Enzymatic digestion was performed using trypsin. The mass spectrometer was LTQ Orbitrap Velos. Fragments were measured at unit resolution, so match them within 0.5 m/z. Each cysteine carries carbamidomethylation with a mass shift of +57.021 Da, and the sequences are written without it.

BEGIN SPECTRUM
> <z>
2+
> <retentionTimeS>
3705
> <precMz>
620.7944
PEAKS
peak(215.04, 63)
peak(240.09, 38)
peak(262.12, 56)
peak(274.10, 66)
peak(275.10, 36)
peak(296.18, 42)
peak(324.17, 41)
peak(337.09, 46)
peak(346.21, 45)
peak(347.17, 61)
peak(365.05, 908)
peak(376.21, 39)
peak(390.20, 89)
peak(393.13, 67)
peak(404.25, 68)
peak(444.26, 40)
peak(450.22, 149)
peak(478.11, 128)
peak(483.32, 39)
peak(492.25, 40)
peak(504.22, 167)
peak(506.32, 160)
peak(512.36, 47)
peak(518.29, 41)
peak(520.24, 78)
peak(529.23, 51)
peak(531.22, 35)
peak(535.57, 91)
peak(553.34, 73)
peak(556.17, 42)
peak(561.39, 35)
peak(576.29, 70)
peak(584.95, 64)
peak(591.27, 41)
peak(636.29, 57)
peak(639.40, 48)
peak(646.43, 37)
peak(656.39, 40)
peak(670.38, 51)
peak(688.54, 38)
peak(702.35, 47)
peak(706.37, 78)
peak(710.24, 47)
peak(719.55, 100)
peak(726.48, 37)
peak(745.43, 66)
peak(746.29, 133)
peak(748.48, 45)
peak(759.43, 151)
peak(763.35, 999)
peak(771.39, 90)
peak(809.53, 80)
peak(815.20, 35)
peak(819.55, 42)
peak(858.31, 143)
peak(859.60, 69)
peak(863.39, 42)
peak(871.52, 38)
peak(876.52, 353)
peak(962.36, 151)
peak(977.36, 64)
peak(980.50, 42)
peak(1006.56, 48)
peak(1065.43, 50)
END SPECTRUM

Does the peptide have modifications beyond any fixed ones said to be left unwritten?
No reportable modification.

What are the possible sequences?
1. CGFLGTTNQSR [confident, 99%]

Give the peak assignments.
y7 = 763.35, b3 = 365.05, y8 = 876.52, y4 = 504.22, b9-NH3 = 962.36, a4 = 450.22, y7-NH3 = 746.29, b4 = 478.11, y3 = 390.20, y6 = 706.37, y7-H2O = 745.43, b3-H2O = 347.17, b6 = 636.29, y2 = 262.12, y9-NH3 = 1006.56, a3 = 337.09

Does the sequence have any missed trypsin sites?
No missed sites.

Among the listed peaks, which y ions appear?
y2, y3, y4, y6, y7 and y8.

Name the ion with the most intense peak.
Peak at m/z 763.35, assigned y7: the last 7 residues (GTTNQSR), charge 1+.